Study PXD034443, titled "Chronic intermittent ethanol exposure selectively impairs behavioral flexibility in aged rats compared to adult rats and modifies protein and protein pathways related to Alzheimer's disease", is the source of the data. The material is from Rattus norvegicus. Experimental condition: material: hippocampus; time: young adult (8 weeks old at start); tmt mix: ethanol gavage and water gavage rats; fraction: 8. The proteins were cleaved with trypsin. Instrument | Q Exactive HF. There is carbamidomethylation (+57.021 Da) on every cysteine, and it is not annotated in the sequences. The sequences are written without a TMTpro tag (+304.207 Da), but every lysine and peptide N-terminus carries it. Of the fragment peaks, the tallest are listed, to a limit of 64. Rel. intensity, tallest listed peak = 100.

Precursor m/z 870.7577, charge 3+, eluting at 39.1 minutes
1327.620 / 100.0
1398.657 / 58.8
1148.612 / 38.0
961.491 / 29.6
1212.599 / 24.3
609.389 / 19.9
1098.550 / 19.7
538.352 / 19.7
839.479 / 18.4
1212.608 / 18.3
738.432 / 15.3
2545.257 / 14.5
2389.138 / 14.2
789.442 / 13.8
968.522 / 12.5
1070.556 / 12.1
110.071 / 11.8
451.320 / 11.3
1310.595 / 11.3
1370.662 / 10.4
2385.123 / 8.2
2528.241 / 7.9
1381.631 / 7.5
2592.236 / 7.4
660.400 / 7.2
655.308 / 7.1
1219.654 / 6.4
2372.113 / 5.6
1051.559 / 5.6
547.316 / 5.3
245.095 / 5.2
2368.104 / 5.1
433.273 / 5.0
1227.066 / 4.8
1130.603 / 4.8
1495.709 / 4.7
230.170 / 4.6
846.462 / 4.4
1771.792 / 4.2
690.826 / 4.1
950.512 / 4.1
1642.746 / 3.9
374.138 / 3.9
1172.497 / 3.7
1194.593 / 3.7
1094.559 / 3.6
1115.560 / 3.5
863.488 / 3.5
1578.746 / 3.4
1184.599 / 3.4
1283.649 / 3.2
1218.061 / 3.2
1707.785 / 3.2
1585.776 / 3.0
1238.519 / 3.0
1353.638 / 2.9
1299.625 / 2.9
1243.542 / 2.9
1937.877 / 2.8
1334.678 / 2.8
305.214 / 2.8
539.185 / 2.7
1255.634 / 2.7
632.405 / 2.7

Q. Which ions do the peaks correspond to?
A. 451.320 is y1+; 538.352 is y2+; 609.389 is y3+; 738.432 is y4+; 839.479 is y5+; 968.522 is y6+; 1115.560 is y7+; 1212.608 is y8+; 1283.649 is y9+; 433.273 is b1+; 547.316 is b2+; 660.400 is b3+; 789.442 is b4+; 846.462 is b5+; 961.491 is b6+; 1098.550 is b7+; 1212.599 is b8+; 1327.620 is b9+; 1398.657 is b10+; 1495.709 is b11+; 1642.746 is b12+; 1771.792 is b13+; 950.512 is y6-H2O+; 1051.559 is y7-CH4SO+; 1148.612 is y8-CH4SO+; 1219.654 is y9-CH4SO+; 1334.678 is y10-CH4SO+; 1585.776 is y12-CH4SO+; 1194.593 is b8-H2O+; 1310.595 is b9-NH3+; 655.308 is b9-H2O++; 1381.631 is b10-NH3+; 690.826 is b10-H2O++; 1578.746 is b12-CH4SO+; 1707.785 is b13-CH4SO+; 1937.877 is b15-CH4SO+; 632.405 is a3+; 1070.556 is a7+; 1184.599 is a8+; 1299.625 is a9+; 1370.662 is a10+; 245.095 is int PM[Oxidation]; 374.138 is int PM[Oxidation]E; 110.071 is immonium H; 305.214 is cleaved tag

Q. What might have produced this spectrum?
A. QNLEGDHNDAPM[Oxidation]ETEASK (confidence 0.99)

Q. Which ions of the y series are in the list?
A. y1, y2, y3, y4, y5, y6, y7, y8 and y9.

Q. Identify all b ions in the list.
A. b1, b2, b3, b4, b5, b6, b7, b8, b9, b10, b11, b12 and b13.